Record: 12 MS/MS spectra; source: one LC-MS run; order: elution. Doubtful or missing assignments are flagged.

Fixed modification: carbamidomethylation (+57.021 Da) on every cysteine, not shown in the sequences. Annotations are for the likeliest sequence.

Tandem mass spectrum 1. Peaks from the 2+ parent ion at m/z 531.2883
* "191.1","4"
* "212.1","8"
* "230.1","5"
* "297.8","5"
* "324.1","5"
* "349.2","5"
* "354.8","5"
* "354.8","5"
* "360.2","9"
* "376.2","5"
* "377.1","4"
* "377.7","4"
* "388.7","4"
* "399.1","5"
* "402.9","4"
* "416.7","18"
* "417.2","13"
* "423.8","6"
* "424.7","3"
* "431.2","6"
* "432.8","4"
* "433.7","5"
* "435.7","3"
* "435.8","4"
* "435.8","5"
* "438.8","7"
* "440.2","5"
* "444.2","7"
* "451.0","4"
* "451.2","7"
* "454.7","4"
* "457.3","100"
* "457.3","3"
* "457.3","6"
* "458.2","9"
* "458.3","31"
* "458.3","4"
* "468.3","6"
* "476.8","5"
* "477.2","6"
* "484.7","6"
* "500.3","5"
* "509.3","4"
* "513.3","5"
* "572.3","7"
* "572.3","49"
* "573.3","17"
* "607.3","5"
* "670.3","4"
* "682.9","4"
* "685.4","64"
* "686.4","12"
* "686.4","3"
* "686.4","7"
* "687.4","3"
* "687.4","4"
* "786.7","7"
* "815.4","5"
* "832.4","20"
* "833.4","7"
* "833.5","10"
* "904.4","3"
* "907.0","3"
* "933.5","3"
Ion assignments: 360.2 y3+ | 457.3 y4+ | 572.3 y5+ | 685.4 y6+ | 832.4 y7+ | 416.7 y7++ | 933.5 y8+ | 230.1 b3+ | 815.4 y7-NH3+ | 212.1 b3-H2O+ | 349.2 a4+ | 573.3 y5+ M+1 | 686.4 y6+ M+1 | 833.4 y7+ M+1
Best match: GATFLDPKGR - 0.99
Molecular formula: C47H76N14O14
Mass error: -4.2 ppm
Share of listed intensity explained: 53%
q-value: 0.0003
Precursor neutral mass: 1060.562 Da
Residues whose order the peaks leave open: G1-A2, K8-R10

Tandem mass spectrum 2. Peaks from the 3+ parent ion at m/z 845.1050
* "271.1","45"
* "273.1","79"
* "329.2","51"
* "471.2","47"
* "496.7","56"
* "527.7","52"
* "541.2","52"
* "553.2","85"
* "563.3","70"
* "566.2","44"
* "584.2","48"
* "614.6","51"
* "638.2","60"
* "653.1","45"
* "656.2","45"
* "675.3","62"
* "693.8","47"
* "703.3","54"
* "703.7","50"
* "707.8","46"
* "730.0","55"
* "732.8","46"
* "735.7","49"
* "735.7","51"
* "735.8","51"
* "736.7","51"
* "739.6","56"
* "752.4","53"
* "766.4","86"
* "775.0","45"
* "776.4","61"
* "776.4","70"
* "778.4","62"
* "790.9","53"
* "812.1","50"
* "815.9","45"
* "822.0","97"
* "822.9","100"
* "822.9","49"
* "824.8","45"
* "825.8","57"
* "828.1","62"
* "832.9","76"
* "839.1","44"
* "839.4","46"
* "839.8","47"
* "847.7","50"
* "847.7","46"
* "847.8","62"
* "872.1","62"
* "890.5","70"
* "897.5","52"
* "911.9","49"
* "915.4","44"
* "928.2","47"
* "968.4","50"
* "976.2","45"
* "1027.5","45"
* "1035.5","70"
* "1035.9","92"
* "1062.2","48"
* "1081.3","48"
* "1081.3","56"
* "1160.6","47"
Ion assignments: 675.3 y6+ | 776.4 y7+ | 329.2 b3+ | 563.3 b5+ | 766.4 b13++ | 822.9 b14++ | 839.4 precursor-H2O+++
Best match: TINPHTKFDSQVYILTKEEGGR - 0.90
Molecular formula: C112H177N31O36
Mass error: -1.6 ppm
Share of listed intensity explained: 14%
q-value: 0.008
Precursor neutral mass: 2532.293 Da
Residues whose order the peaks leave open: T1-N3, P4-H5, T6-Y13, K17-R22

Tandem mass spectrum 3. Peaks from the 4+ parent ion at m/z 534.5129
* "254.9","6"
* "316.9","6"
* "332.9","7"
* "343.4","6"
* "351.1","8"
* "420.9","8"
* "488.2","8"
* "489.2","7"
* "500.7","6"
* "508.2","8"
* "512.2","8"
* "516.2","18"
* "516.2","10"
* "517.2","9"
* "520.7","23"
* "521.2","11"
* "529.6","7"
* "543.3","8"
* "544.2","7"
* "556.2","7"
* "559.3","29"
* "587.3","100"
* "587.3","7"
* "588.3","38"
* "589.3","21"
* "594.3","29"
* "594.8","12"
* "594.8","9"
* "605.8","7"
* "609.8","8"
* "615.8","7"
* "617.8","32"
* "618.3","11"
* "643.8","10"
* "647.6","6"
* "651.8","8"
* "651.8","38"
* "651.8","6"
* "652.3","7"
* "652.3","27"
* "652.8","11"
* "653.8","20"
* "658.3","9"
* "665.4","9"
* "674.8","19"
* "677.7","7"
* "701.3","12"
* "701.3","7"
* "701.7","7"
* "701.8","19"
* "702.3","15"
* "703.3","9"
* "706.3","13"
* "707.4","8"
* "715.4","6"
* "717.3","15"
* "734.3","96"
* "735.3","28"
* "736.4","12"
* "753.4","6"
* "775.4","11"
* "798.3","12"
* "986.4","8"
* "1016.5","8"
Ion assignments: 798.3 y7+ | 520.7 y8++ | 594.3 y9++ | 651.8 y10++ | 701.8 y11++ | 775.4 y12++ | 516.2 b4+ | 587.3 b5+ | 734.3 b6+ | 351.1 b3-H2O+ | 559.3 a5+ | 706.3 a6+ | 717.3 b6-NH3+ or b11-H2O++ | 735.3 b6+ M+1
Best match: DRPFAFVDFK(gg)NHDDAVK - 0.95
Molecular formula: C96H139N27O29
Mass error: -0.3 ppm
Share of listed intensity explained: 46%
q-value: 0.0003
Precursor neutral mass: 2134.022 Da
Residues whose order the peaks leave open: D1-F4, N11-K17

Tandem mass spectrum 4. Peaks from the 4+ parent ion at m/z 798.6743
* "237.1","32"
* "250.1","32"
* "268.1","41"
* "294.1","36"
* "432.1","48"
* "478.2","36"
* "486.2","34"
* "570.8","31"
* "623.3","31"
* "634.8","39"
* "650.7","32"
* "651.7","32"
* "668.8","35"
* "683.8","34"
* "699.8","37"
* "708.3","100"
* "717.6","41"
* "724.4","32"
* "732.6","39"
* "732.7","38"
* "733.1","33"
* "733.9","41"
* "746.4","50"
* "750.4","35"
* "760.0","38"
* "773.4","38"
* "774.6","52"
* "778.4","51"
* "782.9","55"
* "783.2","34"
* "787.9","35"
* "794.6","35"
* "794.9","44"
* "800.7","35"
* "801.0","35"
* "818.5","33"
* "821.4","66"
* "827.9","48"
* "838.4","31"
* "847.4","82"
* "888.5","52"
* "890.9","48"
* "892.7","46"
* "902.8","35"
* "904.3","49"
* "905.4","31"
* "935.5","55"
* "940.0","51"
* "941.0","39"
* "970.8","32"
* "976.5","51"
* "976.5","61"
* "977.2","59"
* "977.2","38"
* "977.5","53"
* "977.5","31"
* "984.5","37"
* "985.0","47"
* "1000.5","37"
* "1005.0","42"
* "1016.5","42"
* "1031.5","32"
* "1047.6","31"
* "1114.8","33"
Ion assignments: 708.3 y6+ | 847.4 y16++ | 940.0 y19++ | 827.9 b16++ | 984.5 b19++ | 237.1 a2+
Best match: TYSSYKRLQSVAGGVGLTVLSTSKGLM(ox)TDR - 0.90
Molecular formula: C137H231N39O46S
Mass error: +0.8 ppm
Share of listed intensity explained: 13%
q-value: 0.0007
Precursor neutral mass: 3190.668 Da
Residues whose order the peaks leave open: T1-V11, A12-G14, V15-G16, L17-V19, L20-K24, G25-R30

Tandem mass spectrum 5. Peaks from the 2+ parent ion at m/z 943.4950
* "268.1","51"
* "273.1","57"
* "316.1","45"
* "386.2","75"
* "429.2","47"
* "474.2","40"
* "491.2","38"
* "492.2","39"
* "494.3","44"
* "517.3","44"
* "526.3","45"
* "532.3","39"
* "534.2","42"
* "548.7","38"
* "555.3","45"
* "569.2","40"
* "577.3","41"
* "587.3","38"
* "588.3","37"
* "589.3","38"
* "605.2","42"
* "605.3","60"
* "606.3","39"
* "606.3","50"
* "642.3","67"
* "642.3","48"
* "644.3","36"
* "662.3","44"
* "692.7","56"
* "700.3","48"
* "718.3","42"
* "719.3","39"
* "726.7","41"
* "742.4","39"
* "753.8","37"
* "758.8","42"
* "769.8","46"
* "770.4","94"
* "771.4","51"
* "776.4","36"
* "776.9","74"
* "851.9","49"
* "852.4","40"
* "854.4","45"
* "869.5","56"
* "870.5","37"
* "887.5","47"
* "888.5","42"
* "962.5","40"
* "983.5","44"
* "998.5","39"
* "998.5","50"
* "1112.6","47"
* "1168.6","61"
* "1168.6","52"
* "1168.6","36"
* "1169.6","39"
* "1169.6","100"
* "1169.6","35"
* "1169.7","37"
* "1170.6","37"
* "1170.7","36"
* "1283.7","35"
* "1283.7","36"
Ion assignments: 555.3 y5+ | 642.3 y6+ | 770.4 y7+ | 869.5 y8+ | 998.5 y9+ | 1168.6 y11+ | 742.4 y14++ | 316.1 b3+ | 474.2 b5+ | 605.3 b6+ | 718.3 b7+ | 587.3 b6-H2O+ | 700.3 b7-H2O+ | 771.4 y7+ M+1 | 870.5 y8+ M+1
Best match: LAMSAMLGLEVQSHITGK - 0.99
Molecular formula: C81H140N22O25S2
Mass error: -2.5 ppm
Share of listed intensity explained: 26%
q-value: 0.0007
Precursor neutral mass: 1884.975 Da
Residues whose order the peaks leave open: L1-M3, G8-L9, H14-K18

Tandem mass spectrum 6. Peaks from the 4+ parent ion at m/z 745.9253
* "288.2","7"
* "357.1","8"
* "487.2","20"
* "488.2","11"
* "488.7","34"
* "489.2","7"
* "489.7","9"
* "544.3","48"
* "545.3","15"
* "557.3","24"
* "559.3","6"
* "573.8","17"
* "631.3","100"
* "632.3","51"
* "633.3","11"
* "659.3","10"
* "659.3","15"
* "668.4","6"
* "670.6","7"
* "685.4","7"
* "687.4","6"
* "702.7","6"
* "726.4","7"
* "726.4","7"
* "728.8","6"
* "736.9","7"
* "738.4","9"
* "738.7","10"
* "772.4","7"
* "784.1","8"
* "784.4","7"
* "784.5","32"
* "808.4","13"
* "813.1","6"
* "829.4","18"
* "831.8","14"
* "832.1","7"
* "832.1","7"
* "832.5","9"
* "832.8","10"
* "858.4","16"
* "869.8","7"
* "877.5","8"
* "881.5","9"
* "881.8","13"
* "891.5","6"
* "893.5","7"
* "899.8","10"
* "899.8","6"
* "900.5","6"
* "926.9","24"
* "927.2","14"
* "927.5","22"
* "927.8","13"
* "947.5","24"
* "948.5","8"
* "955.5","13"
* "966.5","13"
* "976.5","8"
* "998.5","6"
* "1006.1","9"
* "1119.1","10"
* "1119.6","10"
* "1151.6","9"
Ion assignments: 487.2 y5+ | 544.3 y6+ | 631.3 y7+ | 858.4 y9+ | 728.8 y14++ | 877.5 y17++ | 998.5 y19++ | 808.4 y23+++ | 926.9 y27+++ | 559.3 b6+ | 891.5 b17++ | 1006.1 b19++ | 1119.6 b21++ | 784.5 b22+++ | 726.4 y8-H2O+ | 357.1 b4-H2O+ | 545.3 y6+ M+1 | 632.3 y7+ M+1
Best match: TTTAIAVKKAIEQGLQKVEINISGPGTGR - 0.99
Molecular formula: C129H226N38O42
Mass error: +0.1 ppm
Share of listed intensity explained: 44%
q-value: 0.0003
Precursor neutral mass: 2979.672 Da
Residues whose order the peaks leave open: T3-A6, V7-A10, I11-E12, Q13-L15, Q16-K17, V18-E19, P25-R29

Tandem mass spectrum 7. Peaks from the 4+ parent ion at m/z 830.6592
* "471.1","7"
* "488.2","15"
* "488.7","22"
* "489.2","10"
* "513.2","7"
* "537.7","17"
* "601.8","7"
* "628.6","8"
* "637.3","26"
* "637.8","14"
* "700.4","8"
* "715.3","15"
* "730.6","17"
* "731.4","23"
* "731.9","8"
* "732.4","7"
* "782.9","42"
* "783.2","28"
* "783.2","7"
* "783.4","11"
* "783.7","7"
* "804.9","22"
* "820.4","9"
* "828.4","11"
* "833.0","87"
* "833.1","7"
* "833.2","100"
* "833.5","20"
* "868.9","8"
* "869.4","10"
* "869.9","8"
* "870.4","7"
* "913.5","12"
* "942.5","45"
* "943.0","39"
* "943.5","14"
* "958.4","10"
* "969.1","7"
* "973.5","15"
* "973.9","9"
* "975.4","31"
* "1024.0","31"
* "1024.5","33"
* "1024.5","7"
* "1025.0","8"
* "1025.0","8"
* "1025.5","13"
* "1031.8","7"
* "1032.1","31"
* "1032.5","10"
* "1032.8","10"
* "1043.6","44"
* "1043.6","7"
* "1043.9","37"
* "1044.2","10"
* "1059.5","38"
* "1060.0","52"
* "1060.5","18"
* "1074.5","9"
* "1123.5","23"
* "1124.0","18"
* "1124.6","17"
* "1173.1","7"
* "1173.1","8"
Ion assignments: 700.4 y6+ | 913.5 y9+ | 804.9 y15++ | 868.9 y16++ | 942.5 y17++ | 1024.5 y18++ | 1060.0 y19++ | 1123.5 y20++ | 1173.1 y21++ | 1032.1 y28+++ | 513.2 b5+ | 715.3 b7+ | 828.4 b8+ | 975.4 b9+ | 1074.5 b10+ | 958.4 b9-NH3+
Best match: IIGDNSDLM(ox)VQAYFQFDAFKSGGVTSSHLR - 0.90
Molecular formula: C147H223N39O47S
Mass error: +2.9 ppm
Share of listed intensity explained: 27%
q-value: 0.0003
Precursor neutral mass: 3318.608 Da
Residues whose order the peaks leave open: G3-N5, S6-D7, F16-S21, G22-V24, T25-R30

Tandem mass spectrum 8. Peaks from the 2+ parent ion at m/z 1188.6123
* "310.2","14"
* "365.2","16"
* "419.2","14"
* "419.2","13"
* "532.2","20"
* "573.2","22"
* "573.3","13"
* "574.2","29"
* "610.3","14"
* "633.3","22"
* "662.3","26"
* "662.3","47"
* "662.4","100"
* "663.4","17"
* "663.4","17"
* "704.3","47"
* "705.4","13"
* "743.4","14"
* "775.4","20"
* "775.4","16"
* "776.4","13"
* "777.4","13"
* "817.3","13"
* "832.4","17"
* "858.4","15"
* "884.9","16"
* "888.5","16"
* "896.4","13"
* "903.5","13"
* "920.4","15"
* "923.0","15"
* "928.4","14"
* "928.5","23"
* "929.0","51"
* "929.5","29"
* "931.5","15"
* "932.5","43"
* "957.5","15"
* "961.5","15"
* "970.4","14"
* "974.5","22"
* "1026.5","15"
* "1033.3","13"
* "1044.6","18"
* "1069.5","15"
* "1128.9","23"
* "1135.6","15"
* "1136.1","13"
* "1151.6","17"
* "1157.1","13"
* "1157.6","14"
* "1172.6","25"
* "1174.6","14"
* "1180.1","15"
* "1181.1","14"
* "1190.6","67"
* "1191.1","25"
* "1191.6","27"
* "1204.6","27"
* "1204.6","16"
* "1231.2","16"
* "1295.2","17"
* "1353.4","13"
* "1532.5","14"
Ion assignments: 365.2 y3+ | 662.4 y6+ | 1204.6 y10+ | 923.0 y17++ | 419.2 b4+ | 532.2 b5+ | 633.3 b6+ | 704.3 b7+ | 775.4 b8+ | 832.4 b9+ | 931.5 b10+ | 1172.6 b12+ | 903.5 a10+ | 663.4 y6+ M+1 | 705.4 b7+ M+1
Best match: ISAM(ox)ITAAGVQIESYYPSLFAK - 0.90
Molecular formula: C109H170N24O33S
Mass error: +0.7 ppm
Share of listed intensity explained: 28%
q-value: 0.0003
Precursor neutral mass: 2375.210 Da
Residues whose order the peaks leave open: I1-M4, Q11-I12, E13-Y16, P17-L19, F20-K22

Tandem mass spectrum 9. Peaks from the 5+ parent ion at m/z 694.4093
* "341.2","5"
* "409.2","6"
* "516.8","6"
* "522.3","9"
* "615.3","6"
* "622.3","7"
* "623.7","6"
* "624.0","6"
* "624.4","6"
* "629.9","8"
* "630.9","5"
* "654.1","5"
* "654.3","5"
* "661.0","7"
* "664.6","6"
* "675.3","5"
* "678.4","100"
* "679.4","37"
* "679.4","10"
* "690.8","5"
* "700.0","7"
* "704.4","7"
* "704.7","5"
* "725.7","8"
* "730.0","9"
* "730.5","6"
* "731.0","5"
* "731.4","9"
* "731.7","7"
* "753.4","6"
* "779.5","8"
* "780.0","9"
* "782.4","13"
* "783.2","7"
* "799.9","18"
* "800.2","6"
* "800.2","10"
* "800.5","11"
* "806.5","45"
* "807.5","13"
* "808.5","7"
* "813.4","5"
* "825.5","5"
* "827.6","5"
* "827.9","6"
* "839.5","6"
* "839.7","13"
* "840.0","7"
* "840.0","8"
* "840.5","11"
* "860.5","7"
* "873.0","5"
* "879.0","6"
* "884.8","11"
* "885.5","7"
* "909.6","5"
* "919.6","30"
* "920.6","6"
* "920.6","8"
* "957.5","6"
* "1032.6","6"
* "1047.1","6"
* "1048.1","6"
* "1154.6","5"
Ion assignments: 409.2 y3+ | 522.3 y4+ | 678.4 y6+ | 806.5 y7+ | 919.6 y8+ | 1032.6 y9+ | 629.9 y11++ | 730.0 y13++ | 884.8 y23+++ | 679.4 y6+ M+1 | 807.5 y7+ M+1 | 920.6 y8+ M+1
Best match: LGTADFLVHHIHAFTIHVTVLILLKGVLFSR - 0.90
Molecular formula: C166H263N43O38
Mass error: +3.8 ppm
Share of listed intensity explained: 43%
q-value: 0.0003
Precursor neutral mass: 3467.010 Da
Residues whose order the peaks leave open: L1-V8, H9-V18, T19-V20, G26-V27, F29-R31

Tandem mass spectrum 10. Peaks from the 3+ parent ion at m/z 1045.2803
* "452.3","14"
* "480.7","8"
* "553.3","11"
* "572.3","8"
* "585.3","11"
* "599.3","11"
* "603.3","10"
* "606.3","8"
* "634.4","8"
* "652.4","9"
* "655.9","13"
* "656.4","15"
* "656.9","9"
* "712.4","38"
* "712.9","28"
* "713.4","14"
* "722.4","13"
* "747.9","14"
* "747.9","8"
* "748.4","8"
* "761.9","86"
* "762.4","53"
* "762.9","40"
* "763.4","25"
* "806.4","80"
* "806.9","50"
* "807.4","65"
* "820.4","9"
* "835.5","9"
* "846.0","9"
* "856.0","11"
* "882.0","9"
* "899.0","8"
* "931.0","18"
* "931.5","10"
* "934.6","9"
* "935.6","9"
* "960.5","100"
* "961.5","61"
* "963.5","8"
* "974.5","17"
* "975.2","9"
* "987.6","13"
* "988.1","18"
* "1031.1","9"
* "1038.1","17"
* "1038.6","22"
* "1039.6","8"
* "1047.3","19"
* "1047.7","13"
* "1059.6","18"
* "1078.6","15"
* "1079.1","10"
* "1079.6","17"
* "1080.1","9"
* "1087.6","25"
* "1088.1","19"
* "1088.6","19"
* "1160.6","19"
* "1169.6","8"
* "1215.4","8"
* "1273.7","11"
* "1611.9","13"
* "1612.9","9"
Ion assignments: 603.3 y5+ | 960.5 y8+ | 480.7 y8++ | 1059.6 y9+ | 1160.6 y10+ | 1273.7 y11+ | 722.4 y13++ | 1611.9 y15+ | 806.4 y15++ | 856.0 y16++ | 835.5 b8+ | 934.6 b9+ | 1047.7 b10+ | 712.4 b14++ | 761.9 b15++ | 846.0 b17++ | 931.0 b19++ | 988.1 b20++ | 1038.1 b21++ | 1087.6 b22++ | 585.3 y5-H2O+ | 1169.6 y23-H2O++ | 1078.6 b22-H2O++ | 961.5 y8+ M+1 | 1612.9 y15+ M+1
Best match: VIPNKLLGVLSM(ox)AAVPAGLITVPFIENVNK - 0.90
Molecular formula: C145H245N35O39S
Mass error: +6.6 ppm
Share of listed intensity explained: 49%
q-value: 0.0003
Precursor neutral mass: 3132.819 Da
Residues whose order the peaks leave open: V1-G8, S11-A14, P16-A17, G18-L19, P23-I25, E26-K30

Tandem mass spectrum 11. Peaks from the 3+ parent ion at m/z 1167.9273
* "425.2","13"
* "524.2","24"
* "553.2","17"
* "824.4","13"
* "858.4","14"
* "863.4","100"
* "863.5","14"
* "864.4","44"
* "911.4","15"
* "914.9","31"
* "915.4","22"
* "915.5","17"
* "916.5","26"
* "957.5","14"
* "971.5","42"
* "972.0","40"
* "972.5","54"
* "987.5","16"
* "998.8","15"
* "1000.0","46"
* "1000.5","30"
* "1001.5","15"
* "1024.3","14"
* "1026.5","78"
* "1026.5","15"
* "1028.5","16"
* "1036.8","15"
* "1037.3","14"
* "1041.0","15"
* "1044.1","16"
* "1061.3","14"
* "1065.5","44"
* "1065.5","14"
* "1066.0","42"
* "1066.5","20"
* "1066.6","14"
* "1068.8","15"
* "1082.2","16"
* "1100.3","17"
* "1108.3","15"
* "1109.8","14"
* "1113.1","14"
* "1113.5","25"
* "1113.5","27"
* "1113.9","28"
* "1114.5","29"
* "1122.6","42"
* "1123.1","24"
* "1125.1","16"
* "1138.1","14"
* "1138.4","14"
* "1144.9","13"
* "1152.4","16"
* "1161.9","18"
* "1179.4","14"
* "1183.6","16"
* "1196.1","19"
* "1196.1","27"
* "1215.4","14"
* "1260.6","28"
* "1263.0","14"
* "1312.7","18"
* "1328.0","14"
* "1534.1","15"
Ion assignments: 524.2 y3+ | 863.4 y6+ | 1026.5 y7+ | 1113.5 y8+ | 1260.6 y9+ | 858.4 b17++ | 914.9 b18++ | 971.5 b19++ | 1000.0 b20++ | 1065.5 b21++ | 1161.9 precursor-H2O+++
Best match: QFGPGPNGEVIGFTELALIGMLFSYPLEYWR - 0.60
Precursor neutral mass: 3500.760 Da

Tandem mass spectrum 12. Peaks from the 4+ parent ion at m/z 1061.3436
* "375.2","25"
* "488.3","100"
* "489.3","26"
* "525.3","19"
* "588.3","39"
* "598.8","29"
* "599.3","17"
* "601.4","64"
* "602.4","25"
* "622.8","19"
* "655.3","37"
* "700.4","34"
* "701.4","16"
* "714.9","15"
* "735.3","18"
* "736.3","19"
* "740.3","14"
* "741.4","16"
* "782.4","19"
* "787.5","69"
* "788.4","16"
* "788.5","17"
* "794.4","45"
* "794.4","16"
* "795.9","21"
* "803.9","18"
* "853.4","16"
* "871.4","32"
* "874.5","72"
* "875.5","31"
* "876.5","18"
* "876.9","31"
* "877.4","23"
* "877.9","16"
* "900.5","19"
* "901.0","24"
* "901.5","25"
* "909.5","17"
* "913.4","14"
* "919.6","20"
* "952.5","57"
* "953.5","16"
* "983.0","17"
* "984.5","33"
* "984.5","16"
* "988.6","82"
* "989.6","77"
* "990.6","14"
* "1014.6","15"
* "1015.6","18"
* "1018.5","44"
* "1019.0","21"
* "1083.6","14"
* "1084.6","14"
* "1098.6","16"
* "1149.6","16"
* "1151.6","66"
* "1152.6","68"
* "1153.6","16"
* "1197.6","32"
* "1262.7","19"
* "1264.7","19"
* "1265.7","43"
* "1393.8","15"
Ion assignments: 375.2 y3+ | 488.3 y4+ | 601.4 y5+ | 700.4 y6+ | 787.5 y7+ | 874.5 y8+ | 988.6 y9+ | 1151.6 y10+ | 1264.7 y11+ | 1393.8 y12+ | 782.4 b8+ | 952.5 b10+ | 1083.6 b11+ | 1018.5 b19++ | 525.3 a5+ | 489.3 y4+ M+1 | 602.4 y5+ M+1 | 701.4 y6+ M+1 | 788.4 y7+ M+1 | 875.5 y8+ M+1 | 953.5 b10+ M+1
Best match: VLPGWGTAGIMLIFM(ox)TLFAIFLTIILEIYNSSVILDIK - 0.90
Molecular formula: C205H325N41O51S2
Mass error: -2.0 ppm
Share of listed intensity explained: 45%
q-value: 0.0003
Precursor neutral mass: 4241.345 Da
Residues whose order the peaks leave open: V1-A8, G9-I10, L12-A19, I20-L26, D36-K38

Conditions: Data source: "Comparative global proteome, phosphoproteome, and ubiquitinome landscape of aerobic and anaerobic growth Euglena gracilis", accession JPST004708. The sample was sourced from Euglena gracilis. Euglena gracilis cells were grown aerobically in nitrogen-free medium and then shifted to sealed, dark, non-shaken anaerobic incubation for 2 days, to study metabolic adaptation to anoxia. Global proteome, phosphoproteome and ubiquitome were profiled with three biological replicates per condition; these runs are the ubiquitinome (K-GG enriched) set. Recorded for this sample: strain: NIES-48; material: cells; treatment: aerobic; medium: nitrogen-free modified Cramer-Myers medium pH 3.5; extract: K-epsilon-GG ubiquitin remnant peptide enrichment; method: timsTOF HT, 60 min gradient, DDA. The protease here was trypsin. Fragment m/z values are accurate only to about 0.5.